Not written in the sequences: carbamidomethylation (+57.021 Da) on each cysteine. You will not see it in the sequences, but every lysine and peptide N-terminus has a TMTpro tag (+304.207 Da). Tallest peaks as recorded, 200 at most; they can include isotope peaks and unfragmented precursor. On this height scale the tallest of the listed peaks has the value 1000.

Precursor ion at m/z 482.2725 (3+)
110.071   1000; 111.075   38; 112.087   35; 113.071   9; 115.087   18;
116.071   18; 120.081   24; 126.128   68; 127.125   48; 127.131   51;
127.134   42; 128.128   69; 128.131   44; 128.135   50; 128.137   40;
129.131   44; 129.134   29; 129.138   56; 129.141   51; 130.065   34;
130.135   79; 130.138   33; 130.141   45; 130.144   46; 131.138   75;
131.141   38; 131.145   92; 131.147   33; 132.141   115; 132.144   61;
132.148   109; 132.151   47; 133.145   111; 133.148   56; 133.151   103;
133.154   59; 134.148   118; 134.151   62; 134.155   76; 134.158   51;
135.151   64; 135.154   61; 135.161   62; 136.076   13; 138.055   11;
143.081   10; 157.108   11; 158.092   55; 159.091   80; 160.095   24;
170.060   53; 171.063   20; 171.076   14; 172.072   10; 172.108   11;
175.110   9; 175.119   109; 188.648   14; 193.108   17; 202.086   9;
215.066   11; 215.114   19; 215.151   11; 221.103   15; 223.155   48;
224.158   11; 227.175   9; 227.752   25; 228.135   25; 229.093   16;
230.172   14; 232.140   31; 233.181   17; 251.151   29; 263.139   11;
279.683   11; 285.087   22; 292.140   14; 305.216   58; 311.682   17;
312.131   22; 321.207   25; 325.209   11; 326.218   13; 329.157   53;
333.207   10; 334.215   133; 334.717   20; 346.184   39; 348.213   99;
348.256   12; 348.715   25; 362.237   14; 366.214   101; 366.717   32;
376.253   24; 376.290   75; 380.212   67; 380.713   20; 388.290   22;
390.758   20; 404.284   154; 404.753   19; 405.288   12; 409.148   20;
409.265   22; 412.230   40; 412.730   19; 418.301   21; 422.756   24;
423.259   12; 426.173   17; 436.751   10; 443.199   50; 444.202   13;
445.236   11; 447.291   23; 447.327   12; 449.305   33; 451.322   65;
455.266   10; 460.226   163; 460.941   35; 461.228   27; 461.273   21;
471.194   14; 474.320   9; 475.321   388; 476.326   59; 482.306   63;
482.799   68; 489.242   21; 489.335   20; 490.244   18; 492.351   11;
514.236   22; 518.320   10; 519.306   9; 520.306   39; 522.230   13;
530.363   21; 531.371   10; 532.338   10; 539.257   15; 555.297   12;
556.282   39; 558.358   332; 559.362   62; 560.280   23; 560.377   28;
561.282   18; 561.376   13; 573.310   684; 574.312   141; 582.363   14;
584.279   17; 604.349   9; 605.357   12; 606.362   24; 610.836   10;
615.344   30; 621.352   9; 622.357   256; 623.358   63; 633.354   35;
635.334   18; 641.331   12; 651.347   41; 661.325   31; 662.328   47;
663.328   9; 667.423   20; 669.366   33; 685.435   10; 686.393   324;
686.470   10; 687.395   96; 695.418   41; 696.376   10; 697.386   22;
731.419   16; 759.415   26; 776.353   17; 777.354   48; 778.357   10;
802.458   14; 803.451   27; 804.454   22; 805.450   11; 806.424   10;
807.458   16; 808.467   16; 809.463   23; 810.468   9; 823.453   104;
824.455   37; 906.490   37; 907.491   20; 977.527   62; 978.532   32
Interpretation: VAM(ox)HILNNGR
How sure: 0.99
Modifications: oxidation on M3
Share of listed intensity explained: 75%
Measured neutral mass: 1443.796 Da
Order not fixed by the main ion series: none
Annotation:
mz,ion
110.071,H immonium
111.075,H immonium iso1
112.087,R-NH3 immonium
126.128,reporter ion
127.125,reporter ion
127.131,reporter ion
127.134,reporter ion
128.128,reporter ion
128.131,reporter ion
128.135,reporter ion
128.137,reporter ion
129.131,reporter ion
129.134,reporter ion
129.138,reporter ion
129.141,reporter ion
130.135,reporter ion
130.138,reporter ion
130.141,reporter ion
130.144,reporter ion
131.138,reporter ion
131.141,reporter ion
131.145,reporter ion
131.147,reporter ion
132.141,reporter ion
132.144,reporter ion
132.148,reporter ion
132.151,reporter ion
133.145,reporter ion
133.148,reporter ion
133.151,reporter ion
133.154,reporter ion
134.148,reporter ion
134.151,reporter ion
134.155,reporter ion
134.158,reporter ion
135.151,reporter ion
135.154,reporter ion
135.161,reporter ion
157.108,y1-H2O
158.092,y1-NH3
172.072,int(NG)
175.119,y1
215.114,y2-NH3
223.155,int(HI-CO)
224.158,int(HI-CO) iso1
227.175,int(IL)
228.135,int(LN)
229.093,int(NN)
232.140,y2
251.151,int(HI)
305.216,intact tag
329.157,y3-NH3
346.184,y3
376.290,a1
380.212,b4^2+
380.713,b4^2+ iso1
404.284,b1
405.288,b1 iso1
412.230,y7^2+
412.730,y7^2+ iso1
436.751,b5^2+
443.199,y4-NH3
444.202,y4-NH3 iso1
447.327,a2
460.226,y4
460.941,parent-CH4SO^3+
461.228,y4 iso1
461.273,parent-CH4SO^3+ iso1
475.321,b2
476.326,b2 iso1
556.282,y5-NH3
558.358,b3-CH4SO
559.362,b3-CH4SO iso1
573.310,y5
574.312,y5 iso1
604.349,b3-H2O
622.357,b3
623.358,b3 iso1
669.366,y6-NH3
686.393,y6
687.395,y6 iso1
695.418,b4-CH4SO
731.419,a4
759.415,b4
806.424,y7-NH3
823.453,y7
824.455,y7 iso1
906.490,y8-CH4SO
907.491,y8-CH4SO iso1
977.527,y9-CH4SO
978.532,y9-CH4SO iso1

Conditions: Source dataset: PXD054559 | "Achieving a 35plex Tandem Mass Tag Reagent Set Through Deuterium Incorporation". Species of origin: Homo sapiens. The sample: material: cells. Enzyme: trypsin. Fragmented by HCD.